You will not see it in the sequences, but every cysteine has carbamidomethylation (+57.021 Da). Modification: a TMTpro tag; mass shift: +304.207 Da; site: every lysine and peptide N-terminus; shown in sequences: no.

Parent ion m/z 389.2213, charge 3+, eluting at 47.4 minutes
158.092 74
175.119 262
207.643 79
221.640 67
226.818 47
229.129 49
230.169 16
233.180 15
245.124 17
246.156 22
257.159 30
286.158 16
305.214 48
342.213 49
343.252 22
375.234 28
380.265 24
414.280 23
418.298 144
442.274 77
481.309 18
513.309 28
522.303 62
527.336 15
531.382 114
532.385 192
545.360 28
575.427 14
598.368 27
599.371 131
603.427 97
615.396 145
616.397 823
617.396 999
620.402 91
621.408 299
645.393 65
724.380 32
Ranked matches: {"HAMFLSR": "very strong, 98%"}
Modified residues: only the fixed ones; Formula: C46[13C]7H85N13[15N]2O12S; Intensity explained: 17%; Backbone bonds with an ion: 5 of 6; Protein: histidine kinase (Bd0620, Q6MQ63); Protein positions: 95-101; Organism: Bdellovibrio bacteriovorus; Residues whose order the peaks leave open: L5-S6
Peak labels:
158.092 74 y1-NH3
175.119 262 y1
207.643 79 n/a
221.640 67 b1 2+
226.818 47 n/a
229.129 49 n/a
230.169 16 n/a
233.180 15 n/a
245.124 17 y2-NH3
246.156 22 n/a
257.159 30 b2 2+
286.158 16 n/a
305.214 48 intact tag
342.213 49 n/a
343.252 22 n/a
375.234 28 y3
380.265 24 n/a
414.280 23 a1
418.298 144 n/a
442.274 77 b1
481.309 18 n/a
513.309 28 b2
522.303 62 y4
527.336 15 n/a
531.382 114 n/a
532.385 192 n/a
545.360 28 n/a
575.427 14 n/a
598.368 27 n/a
599.371 131 n/a
603.427 97 n/a
615.396 145 n/a
616.397 823 n/a
617.396 999 n/a
620.402 91 n/a
621.408 299 n/a
645.393 65 n/a
724.380 32 y6

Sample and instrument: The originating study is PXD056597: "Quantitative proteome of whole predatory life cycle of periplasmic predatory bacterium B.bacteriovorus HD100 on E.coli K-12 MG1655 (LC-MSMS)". Sample source (organism): Bdellovibrio bacteriovorus HD100. Recorded for this sample: strain: HD100 and K-12 MG1655; material: cell pellet; genotype: wild type; medium: Ca/HEPES buffer. Proteolytic enzyme: trypsin. The instrument was Orbitrap Fusion Lumos.